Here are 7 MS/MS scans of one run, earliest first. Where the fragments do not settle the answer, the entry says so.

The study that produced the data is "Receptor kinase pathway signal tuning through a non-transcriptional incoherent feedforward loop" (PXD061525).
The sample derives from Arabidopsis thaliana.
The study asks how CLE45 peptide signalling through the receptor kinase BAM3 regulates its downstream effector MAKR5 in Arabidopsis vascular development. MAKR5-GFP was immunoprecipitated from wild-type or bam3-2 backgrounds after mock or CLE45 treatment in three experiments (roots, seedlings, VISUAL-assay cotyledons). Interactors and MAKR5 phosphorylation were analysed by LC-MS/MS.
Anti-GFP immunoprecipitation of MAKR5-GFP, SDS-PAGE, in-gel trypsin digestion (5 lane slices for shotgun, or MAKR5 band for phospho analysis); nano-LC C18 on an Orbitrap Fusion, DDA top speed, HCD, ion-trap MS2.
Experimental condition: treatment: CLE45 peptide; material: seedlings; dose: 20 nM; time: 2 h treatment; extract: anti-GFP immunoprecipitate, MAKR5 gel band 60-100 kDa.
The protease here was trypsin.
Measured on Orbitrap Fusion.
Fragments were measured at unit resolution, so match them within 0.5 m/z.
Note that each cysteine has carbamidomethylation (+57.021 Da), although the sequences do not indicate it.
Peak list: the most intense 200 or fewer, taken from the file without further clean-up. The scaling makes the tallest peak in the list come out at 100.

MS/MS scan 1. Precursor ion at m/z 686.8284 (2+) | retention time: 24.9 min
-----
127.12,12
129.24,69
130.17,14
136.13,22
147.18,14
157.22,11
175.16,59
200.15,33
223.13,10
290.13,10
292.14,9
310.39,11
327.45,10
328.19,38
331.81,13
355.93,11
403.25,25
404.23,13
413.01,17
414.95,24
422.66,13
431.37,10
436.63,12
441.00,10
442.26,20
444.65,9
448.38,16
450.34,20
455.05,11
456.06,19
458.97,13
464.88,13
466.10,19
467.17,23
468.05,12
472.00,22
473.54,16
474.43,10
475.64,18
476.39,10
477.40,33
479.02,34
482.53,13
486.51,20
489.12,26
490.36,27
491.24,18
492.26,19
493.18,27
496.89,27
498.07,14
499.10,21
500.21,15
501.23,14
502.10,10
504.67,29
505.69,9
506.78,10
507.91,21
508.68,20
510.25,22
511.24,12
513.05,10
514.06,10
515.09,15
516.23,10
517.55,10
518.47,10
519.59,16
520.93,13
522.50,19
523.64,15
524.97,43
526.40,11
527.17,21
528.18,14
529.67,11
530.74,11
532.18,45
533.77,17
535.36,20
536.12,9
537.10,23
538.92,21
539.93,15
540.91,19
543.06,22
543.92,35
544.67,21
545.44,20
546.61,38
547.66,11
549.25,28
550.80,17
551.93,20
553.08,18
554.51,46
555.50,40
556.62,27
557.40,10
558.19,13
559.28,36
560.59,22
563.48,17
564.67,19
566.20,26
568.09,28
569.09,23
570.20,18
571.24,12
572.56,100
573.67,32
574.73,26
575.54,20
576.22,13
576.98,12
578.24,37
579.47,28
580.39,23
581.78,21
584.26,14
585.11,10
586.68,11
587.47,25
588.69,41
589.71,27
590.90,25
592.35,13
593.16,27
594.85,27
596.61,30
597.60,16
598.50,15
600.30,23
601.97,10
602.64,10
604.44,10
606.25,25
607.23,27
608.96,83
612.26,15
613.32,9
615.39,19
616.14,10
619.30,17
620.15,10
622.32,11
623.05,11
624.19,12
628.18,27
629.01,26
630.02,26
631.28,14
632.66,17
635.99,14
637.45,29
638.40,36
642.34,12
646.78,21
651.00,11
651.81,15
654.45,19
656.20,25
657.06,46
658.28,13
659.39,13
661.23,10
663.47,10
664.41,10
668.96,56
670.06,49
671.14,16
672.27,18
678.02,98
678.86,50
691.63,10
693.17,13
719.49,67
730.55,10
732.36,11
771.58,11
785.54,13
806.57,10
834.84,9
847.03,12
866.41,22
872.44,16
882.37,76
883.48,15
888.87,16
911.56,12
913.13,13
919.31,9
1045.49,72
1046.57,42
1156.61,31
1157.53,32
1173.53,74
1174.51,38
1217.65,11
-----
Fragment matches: prec-H2O++ = 678.02; y7+ = 882.37; y9+ = 1173.53; y8+ = 1045.49; y6+ = 719.49; y1+ = 175.16; y8+ isotope = 1046.57; b3+ = 328.19; y9+ isotope = 1174.51; b2+ = 200.15; y3+ = 403.25; Y immonium = 136.13; b4+ = 491.24; y7+ isotope = 883.48; y2+ = 290.13
Candidate peptides:
1. AKQYYSNDLDR - 80%
2. something unlisted - 20%

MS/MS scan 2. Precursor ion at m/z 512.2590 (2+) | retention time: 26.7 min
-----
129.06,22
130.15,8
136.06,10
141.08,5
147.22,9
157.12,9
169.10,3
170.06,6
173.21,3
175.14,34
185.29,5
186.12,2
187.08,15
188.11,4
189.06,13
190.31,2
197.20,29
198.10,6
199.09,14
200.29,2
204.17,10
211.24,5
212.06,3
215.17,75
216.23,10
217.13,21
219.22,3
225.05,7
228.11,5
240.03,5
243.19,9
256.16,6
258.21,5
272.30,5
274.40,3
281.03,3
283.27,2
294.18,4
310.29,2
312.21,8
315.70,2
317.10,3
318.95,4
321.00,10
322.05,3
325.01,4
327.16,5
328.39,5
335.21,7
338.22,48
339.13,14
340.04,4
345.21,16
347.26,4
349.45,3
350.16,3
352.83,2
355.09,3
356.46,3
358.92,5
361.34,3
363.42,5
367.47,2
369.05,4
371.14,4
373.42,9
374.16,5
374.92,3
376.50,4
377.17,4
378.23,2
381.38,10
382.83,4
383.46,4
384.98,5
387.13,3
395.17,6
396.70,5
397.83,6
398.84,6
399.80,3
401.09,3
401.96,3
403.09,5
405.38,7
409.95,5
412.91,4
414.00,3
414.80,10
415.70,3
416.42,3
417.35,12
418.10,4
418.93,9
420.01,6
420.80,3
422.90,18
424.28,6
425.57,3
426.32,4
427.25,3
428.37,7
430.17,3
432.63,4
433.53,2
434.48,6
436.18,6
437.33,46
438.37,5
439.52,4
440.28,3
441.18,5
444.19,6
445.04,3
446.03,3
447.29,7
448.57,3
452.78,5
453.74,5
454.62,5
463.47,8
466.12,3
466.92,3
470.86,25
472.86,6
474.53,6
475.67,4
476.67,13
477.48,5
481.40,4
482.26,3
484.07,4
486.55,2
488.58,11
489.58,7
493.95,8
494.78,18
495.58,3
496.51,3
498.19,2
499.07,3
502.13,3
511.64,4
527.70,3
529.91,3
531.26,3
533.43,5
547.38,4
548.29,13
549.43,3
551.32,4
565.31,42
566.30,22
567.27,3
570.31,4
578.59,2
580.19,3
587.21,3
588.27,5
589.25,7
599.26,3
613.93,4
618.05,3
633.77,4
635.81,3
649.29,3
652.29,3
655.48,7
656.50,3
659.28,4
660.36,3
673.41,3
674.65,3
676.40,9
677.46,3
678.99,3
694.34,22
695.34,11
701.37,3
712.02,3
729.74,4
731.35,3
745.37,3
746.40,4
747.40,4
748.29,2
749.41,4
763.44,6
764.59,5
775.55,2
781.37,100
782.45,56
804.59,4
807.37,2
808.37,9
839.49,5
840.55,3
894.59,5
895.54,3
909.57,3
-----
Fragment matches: y6+ = 781.37; a2+ = 215.17; y6+ isotope = 782.45; y2+ = 338.22; y3+ = 437.33; y4+ = 565.31; y1+ = 175.14; y5+ = 694.34; y4-NH3+ = 548.29; y5+ isotope = 695.34; Y immonium = 136.06; b2+ = 243.19; y1-H2O+ = 157.12; y5-H2O+ = 676.40; b3-H2O+ = 312.21; y3+ isotope = 438.37; y4-NH3+ isotope = 549.43; y5-H2O+ isotope = 677.46
Candidate peptides:
1. ELSEQVYR - 99%
Monoisotopic mass: 1022.5033 Da
Bond coverage: 6 of 7
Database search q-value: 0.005
Protein match: DEAD-box ATP-dependent RNA helicase 39 (RH39, Q56X76)

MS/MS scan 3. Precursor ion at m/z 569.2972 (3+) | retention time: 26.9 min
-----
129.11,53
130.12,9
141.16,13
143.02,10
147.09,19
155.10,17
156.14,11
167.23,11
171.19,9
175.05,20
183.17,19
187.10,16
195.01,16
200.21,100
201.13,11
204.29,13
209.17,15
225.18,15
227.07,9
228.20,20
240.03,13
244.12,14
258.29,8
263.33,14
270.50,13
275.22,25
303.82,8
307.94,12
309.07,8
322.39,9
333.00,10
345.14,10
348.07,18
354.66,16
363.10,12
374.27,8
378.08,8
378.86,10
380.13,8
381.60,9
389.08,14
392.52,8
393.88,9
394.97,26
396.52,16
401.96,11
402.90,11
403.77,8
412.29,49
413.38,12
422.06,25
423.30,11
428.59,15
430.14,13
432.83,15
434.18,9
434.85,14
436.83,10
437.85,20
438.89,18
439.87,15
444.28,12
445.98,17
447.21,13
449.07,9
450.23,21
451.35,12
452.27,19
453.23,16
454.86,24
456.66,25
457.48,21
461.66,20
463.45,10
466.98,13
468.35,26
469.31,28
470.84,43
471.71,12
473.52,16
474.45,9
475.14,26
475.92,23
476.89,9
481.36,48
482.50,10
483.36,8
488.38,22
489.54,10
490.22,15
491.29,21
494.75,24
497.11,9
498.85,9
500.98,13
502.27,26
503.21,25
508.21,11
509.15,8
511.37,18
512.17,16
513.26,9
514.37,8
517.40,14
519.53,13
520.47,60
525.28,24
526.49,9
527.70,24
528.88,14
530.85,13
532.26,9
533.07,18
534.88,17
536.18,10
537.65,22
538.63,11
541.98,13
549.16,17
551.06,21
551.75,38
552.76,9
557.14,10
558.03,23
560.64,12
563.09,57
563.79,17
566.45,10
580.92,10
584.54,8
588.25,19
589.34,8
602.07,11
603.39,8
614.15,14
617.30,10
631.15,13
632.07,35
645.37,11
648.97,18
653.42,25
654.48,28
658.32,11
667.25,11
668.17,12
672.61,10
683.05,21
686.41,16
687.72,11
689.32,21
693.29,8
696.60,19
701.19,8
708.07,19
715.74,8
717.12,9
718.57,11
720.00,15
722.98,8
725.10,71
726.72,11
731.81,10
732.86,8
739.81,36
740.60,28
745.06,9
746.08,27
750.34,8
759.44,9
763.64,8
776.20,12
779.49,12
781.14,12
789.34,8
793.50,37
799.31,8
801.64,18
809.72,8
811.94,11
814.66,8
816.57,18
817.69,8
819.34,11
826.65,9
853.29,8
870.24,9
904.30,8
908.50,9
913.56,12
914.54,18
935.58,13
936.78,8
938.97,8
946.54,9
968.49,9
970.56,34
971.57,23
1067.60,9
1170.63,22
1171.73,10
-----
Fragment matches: a2+ = 200.21; y1-H2O+ = 129.11; y4+ = 412.29; b8+ = 793.50; y14++ = 739.81; y9+ = 970.56; y12++ = 654.48; y3+ = 275.22; y6+ = 653.42; y5+ = 525.28; y9+ isotope = 971.57; y11+ = 1170.63; y13++ = 683.05; b2+ = 228.20; y1+ = 147.09; y7+ = 816.57; b9++ = 445.98; y4+ isotope = 413.38; y8+ = 913.56; y11+ isotope = 1171.73; y7+ isotope = 817.69; y3-NH3+ = 258.29
Candidate peptides:
1. NLNGHSIGPYQIHAGK - 99%
Monoisotopic mass: 1704.8696 Da
Bond coverage: 12 of 15
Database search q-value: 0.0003
Protein match: Methionine aminopeptidase 2B (MAP2B, Q56Y85)

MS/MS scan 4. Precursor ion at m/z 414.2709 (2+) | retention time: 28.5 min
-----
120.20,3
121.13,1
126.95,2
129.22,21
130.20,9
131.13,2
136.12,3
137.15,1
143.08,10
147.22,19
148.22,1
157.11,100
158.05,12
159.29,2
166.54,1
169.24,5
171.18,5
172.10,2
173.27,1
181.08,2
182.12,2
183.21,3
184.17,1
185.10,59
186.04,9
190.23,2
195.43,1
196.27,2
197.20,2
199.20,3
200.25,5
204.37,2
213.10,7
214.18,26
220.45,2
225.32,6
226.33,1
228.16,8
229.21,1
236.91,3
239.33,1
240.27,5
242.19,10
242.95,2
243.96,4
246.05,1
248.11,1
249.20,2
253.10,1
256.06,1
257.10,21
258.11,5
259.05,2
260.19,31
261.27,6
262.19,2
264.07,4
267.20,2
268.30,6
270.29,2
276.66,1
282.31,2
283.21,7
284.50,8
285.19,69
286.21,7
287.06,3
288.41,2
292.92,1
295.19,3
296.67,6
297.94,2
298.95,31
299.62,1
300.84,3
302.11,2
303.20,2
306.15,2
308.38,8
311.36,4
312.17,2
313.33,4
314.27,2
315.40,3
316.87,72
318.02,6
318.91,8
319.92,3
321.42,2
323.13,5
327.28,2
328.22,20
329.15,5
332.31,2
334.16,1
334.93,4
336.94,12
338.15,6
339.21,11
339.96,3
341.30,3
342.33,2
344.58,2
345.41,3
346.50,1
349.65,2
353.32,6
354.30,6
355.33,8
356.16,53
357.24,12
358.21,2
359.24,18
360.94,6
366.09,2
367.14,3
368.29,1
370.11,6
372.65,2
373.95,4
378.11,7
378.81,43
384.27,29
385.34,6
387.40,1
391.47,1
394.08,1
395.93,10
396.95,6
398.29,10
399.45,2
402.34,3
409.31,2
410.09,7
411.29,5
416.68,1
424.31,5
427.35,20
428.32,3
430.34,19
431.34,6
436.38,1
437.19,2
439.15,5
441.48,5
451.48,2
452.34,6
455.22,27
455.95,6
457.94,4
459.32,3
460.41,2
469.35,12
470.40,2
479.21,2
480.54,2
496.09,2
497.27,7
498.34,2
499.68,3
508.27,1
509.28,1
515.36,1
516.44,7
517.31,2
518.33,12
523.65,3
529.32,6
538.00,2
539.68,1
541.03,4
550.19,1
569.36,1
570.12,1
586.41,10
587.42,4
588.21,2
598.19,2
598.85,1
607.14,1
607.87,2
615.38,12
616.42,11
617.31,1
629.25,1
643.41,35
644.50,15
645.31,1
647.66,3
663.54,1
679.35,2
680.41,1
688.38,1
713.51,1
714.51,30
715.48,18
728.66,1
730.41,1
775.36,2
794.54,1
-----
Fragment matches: no assignments
Candidate peptides: unidentified

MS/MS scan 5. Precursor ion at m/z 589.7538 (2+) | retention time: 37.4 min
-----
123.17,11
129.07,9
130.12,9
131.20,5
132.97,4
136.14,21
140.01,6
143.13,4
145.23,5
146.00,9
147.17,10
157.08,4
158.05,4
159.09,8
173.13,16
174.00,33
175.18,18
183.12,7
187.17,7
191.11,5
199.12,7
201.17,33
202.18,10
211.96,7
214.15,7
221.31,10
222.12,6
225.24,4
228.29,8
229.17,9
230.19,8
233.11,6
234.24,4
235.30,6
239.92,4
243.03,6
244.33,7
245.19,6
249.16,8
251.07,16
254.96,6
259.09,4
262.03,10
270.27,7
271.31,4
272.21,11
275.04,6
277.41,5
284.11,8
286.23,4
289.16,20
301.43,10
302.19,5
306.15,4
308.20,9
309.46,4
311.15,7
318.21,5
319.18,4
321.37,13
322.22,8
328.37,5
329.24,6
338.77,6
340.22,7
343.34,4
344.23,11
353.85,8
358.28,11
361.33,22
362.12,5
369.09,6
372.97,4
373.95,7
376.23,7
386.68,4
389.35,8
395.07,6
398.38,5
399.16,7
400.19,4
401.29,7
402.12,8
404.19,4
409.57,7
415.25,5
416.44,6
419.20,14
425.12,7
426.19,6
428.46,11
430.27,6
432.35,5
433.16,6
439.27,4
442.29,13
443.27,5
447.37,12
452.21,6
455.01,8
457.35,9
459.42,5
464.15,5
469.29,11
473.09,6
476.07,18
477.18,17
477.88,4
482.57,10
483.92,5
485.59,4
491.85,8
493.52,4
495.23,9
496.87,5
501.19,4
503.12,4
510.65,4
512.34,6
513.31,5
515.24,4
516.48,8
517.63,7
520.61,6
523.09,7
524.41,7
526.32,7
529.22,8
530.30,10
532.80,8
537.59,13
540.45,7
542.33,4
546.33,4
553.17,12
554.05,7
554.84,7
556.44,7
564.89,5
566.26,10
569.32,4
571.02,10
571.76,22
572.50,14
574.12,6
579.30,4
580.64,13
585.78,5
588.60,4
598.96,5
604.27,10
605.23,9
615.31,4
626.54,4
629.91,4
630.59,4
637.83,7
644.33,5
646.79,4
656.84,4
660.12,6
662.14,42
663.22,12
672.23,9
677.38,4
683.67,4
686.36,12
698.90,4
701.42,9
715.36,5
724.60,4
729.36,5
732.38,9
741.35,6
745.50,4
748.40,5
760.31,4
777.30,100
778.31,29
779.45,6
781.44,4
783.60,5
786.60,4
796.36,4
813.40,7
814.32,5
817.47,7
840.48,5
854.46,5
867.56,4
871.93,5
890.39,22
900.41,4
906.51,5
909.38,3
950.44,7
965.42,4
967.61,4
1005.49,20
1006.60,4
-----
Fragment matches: y7+ = 777.30; y6+ = 662.14; b1+ = 174.00; y7+ isotope = 778.31; y3+ = 361.33; y8+ = 890.39; y9+ = 1005.49; b2+ = 289.16; y4+ = 476.07; prec-H2O++ = 580.64; y6+ isotope = 663.22; y2+ = 262.03; a1+ = 146.00; b3+ = 402.12; b5+ = 574.12; y9+ isotope = 1006.60
Candidate peptides:
1. [Acetyl]-MDIDGEDVSR - 99%
Monoisotopic mass: 1177.4921 Da
Bond coverage: 8 of 9
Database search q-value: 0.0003

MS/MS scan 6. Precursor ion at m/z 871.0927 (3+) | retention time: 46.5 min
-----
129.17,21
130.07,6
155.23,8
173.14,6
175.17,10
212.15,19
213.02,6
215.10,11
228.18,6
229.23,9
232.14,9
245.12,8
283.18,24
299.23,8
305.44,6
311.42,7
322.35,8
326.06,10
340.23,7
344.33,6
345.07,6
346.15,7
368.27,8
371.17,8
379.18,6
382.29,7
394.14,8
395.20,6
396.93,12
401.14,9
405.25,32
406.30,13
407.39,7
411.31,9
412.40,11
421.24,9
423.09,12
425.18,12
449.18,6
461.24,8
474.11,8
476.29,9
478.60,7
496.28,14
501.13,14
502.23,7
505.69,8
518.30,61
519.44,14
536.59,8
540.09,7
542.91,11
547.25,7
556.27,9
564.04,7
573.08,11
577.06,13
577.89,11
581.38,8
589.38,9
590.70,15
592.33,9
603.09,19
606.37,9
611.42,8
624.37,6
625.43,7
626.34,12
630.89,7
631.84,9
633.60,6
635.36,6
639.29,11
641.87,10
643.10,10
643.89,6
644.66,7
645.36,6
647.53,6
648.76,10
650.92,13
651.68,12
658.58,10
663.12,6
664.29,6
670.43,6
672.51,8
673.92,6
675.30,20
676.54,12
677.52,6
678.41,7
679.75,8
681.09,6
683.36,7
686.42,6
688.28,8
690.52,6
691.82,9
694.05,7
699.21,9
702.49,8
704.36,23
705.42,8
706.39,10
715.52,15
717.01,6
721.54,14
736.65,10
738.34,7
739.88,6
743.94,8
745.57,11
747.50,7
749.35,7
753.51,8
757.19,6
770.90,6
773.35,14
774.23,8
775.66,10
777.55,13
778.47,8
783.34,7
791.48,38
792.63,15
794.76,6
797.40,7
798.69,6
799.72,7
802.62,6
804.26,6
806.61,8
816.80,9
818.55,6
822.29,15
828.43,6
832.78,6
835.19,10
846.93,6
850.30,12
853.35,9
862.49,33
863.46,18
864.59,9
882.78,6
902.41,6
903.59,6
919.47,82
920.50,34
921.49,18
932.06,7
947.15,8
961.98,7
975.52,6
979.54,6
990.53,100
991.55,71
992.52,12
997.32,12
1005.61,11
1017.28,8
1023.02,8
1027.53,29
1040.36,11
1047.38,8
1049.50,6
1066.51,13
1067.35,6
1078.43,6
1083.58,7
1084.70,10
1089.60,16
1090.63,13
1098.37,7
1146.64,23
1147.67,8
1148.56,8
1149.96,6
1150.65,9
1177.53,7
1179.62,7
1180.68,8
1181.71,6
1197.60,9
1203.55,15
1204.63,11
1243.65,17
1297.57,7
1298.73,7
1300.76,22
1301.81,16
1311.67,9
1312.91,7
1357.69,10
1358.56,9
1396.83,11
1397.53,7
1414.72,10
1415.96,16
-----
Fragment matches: y9+ = 990.53; y8+ = 919.47; y9+ isotope = 991.55; y4+ = 518.30; y6+ = 791.48; y8+ isotope = 920.50; y7+ = 862.49; y5+ = 704.36; y11+ = 1146.64; y13+ = 1300.76; y7+ isotope = 863.46; y10+ = 1089.60; y13+ isotope = 1301.81; y12+ = 1203.55; y6+ isotope = 792.63; y4+ isotope = 519.44; b10-H2O+ = 1066.51; y10+ isotope = 1090.63; y13++ = 650.92; b8+ = 850.30; y12+ isotope = 1204.63; b10++ = 542.91; y14+ = 1357.69; y15+ = 1414.72; y1+ = 175.17; b11+ = 1197.60; y3+ = 421.24; y14+ isotope = 1358.56; b13+ = 1311.67; b6+ = 606.37; y5+ isotope = 705.42; y11+ isotope = 1147.67; b2-H2O+ = 245.12; y5-H2O+ = 686.42; b10-H2O+ isotope = 1067.35; b18++ = 846.93
Candidate peptides:
1. DFKGSADEFSIGGPGGVAGASWPVFR - 99%
Monoisotopic mass: 2610.2503 Da
Bond coverage: 17 of 25
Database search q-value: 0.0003

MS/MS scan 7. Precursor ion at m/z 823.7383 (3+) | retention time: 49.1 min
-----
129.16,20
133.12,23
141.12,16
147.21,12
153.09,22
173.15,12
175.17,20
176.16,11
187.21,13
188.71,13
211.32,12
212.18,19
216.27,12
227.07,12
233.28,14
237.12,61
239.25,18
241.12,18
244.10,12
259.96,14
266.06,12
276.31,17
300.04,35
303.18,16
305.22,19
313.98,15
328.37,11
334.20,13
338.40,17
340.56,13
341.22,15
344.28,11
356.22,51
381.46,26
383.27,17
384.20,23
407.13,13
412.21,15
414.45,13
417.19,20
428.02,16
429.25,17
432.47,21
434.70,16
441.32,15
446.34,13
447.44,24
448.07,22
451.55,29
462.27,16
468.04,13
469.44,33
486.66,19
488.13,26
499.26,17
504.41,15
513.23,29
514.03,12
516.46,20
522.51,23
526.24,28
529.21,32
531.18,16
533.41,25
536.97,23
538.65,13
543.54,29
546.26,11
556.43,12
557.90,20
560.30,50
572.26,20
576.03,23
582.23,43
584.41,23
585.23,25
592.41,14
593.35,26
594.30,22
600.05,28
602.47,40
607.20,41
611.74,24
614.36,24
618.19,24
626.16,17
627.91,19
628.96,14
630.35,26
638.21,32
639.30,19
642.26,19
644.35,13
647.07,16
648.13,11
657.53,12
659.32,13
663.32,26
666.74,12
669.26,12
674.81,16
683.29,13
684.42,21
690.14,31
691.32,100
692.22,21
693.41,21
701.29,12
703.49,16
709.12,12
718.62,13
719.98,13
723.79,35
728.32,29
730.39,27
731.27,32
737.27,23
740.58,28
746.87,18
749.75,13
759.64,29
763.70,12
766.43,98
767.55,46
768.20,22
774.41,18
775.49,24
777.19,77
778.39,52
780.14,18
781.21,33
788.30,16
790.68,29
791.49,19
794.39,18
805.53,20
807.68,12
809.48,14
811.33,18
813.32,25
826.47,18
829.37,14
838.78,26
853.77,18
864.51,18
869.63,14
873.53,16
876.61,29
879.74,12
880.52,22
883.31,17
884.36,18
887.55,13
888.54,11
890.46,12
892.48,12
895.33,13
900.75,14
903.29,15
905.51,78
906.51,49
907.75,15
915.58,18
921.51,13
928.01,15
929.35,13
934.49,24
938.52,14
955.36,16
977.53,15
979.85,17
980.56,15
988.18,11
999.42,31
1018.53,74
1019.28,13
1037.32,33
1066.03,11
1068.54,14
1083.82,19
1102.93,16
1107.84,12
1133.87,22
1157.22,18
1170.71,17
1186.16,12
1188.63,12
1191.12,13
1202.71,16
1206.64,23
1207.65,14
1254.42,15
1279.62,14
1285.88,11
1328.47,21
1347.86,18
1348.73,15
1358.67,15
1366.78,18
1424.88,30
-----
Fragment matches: no assignments
Candidate peptides: no confident match